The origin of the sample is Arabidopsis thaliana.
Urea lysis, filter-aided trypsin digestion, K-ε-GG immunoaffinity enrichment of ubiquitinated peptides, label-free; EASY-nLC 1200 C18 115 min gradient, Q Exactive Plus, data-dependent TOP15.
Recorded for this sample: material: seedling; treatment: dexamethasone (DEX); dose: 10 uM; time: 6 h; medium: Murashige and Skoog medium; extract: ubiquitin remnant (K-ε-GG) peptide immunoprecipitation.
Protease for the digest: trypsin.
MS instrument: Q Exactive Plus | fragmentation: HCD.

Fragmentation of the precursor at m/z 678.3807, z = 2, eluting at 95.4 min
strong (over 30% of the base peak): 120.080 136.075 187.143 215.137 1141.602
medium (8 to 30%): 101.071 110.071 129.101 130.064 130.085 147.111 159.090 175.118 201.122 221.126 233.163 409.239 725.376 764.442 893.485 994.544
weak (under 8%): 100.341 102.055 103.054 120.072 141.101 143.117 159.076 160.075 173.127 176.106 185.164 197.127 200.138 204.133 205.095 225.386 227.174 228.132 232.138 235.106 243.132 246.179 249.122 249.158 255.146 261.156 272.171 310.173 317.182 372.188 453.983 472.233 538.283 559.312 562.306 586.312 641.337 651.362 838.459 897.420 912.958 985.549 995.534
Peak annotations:
120.080 → imm. F
187.143 → a2
215.137 → b2
1141.602 → y9
136.075 → imm. Y
994.544 → y8
129.101 → y1-H2O
147.111 → y1
893.485 → y7
233.163 → int LF-CO
764.442 → y6
221.126 → int FT-CO
130.085 → y1-NH3
409.239 → y3
538.283 → y4
261.156 → int LF
651.362 → y5
102.055 → imm. E
249.122 → int FT
227.174 → int LL
197.127 → b2-H2O
243.132 → int EL
562.306 → y9-H2O 2+
246.179 → y2
317.182 → y5-H2O 2+
Plausible peptides:
1. TLFTELLEYVK: 90%